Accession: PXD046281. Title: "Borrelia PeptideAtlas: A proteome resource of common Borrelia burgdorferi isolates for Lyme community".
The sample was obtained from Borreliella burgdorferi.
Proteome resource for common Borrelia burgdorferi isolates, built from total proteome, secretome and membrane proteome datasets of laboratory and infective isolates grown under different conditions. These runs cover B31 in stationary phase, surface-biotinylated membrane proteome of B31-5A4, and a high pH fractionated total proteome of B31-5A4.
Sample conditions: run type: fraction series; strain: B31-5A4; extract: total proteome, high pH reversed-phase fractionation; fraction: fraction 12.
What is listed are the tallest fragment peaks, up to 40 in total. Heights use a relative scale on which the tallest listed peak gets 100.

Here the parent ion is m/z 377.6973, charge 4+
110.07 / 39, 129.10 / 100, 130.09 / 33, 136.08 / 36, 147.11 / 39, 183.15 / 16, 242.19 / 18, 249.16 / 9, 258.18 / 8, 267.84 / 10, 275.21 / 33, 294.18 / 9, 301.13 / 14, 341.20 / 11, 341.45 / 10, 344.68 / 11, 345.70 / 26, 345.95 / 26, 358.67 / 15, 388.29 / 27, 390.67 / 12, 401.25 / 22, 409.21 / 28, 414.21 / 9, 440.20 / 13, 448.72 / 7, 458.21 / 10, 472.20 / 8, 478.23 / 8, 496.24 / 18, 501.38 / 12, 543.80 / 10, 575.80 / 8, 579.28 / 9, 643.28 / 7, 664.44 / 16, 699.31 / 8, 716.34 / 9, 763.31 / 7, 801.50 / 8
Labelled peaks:
  110.07 imm(H)
  129.10 y1-H2O
  130.09 y1-NH3
  136.08 imm(Y)
  147.11 y1
  242.19 int(LK)
  258.18 y2-NH3
  267.84 y6^3+
  275.21 y2
  294.18 b3-CH4SO
  301.13 int(HY)
  388.29 y3
  401.25 y6^2+
  409.21 b4-CH4SO
  414.21 int(HYI)
  496.24 b5-CH4SO
  501.38 y4
  543.80 y9-CH4SO^2+
  575.80 y9^2+
  643.28 b6-CH4SO
  664.44 y5
  801.50 y6
Top hit: M(ox)PIDSM(ox)HYILKK
Estimated confidence: high
PTMs: oxidation on M1 and oxidation on M6 | Monoisotopic mass: 1506.7575 Da | Precursor mass error: +1.7 ppm | Cleavages seen: 7 of 11 | Measured neutral mass: 1506.760 Da | Residues whose order the peaks leave open: M1-I3, D4-M6